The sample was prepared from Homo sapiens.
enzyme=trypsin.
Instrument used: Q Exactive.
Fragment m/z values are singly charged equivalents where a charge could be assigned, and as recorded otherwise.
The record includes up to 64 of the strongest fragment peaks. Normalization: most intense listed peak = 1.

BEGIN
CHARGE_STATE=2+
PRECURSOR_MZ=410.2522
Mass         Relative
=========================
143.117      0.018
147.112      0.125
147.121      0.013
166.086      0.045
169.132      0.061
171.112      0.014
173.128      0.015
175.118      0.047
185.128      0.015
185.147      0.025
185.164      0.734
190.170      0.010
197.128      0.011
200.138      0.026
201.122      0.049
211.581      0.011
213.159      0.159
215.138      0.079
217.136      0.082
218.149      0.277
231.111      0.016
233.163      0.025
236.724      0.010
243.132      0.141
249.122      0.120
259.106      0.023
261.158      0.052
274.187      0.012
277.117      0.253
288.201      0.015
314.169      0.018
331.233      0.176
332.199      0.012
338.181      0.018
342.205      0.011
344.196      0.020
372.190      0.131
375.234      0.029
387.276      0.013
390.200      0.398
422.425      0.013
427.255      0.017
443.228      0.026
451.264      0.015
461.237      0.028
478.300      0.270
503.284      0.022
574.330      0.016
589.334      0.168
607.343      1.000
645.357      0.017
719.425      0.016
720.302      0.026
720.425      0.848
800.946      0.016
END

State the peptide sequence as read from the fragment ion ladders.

Neutral mass 818.490 Da (precursor m/z 410.2522, 2+).

y ions: C-terminus first, starting mass water plus a proton (19.018):
y1 147.112: +128.094 = K
y2 218.149: +71.037 = A
y3 331.233: +113.084 = L/I
y4 478.300: +147.067 = F
y5 607.343: +129.043 = E
y6 720.425: +113.082 = L/I
Delta mass, final y ion to intact peptide (MH+): 99.07 = V

b series, reading in from the N-terminus, initial value a proton (1.007):
b2 213.159: +212.152 = a gap consistent with L/I + V
b3 342.205: +129.046 = E

Result: VLEFLAK, 818.490 Da (calculated). Caveat: nothing in these steps tells L from I.

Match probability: 99%
Assignments: 147.112 (y_1), 185.128 (LA internal), 185.164 (a_2), 200.138 (y_2-18), 201.122 (y_2-17), 213.159 (b_2), 215.138 (LE-28 internal), 218.149 (y_2), 233.163 (FL-28 internal), 243.132 (LE internal), 249.122 (EF-28 internal), 259.106 (EF-18 internal), 261.158 (FL internal), 277.117 (EF internal), 331.233 (y_3), 342.205 (b_3), 372.190 (LEF-18 internal), 390.200 (LEF internal), 461.237 (EFLA internal), 478.300 (y_4), 503.284 (LEFL internal), 589.334 (y_5-18), 607.343 (y_5), 720.425 (y_6)